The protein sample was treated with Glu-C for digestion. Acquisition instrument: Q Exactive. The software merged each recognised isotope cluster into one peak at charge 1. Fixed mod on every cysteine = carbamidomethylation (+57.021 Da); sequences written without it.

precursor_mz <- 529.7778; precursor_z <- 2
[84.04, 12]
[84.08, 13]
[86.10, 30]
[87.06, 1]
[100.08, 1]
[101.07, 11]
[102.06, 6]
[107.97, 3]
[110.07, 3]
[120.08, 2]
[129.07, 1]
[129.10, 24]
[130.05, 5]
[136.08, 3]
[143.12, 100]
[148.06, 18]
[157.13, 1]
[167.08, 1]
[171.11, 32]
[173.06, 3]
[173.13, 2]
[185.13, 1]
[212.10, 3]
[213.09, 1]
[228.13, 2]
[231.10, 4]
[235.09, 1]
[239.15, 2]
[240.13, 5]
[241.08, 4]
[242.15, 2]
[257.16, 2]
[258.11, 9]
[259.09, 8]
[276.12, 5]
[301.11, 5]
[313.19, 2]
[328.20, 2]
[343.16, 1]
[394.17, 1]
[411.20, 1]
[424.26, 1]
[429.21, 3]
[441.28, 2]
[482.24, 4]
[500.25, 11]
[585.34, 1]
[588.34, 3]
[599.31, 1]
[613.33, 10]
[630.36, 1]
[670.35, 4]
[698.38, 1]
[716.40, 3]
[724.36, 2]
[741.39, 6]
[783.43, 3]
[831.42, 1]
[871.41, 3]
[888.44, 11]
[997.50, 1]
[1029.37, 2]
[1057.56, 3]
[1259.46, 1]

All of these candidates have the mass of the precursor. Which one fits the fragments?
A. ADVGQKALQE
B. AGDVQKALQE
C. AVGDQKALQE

The answer is C, AVGDQKALQE.

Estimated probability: 0.99
Annotation:
84.04  imm E-H2O
84.08  imm K-NH3
86.10  imm L/I
101.07  imm Q
102.06  imm E
130.05  y1-H2O
143.12  a2
148.06  y1
157.13  internal AL-CO
171.11  b2
173.06  internal GD
185.13  internal AL
228.13  b3
242.15  internal LQ
257.16  internal QK
258.11  y2-H2O
259.09  y2-NH3
276.12  y2
301.11  internal GDQ
313.19  internal ALQ
328.20  internal QKA
343.16  b4
429.21  internal GDQK
441.28  internal QKAL
588.34  y5
599.31  b6
670.35  b7
698.38  y6-H2O
716.40  y6
783.43  b8
831.42  y7
871.41  y8-NH3
888.44  y8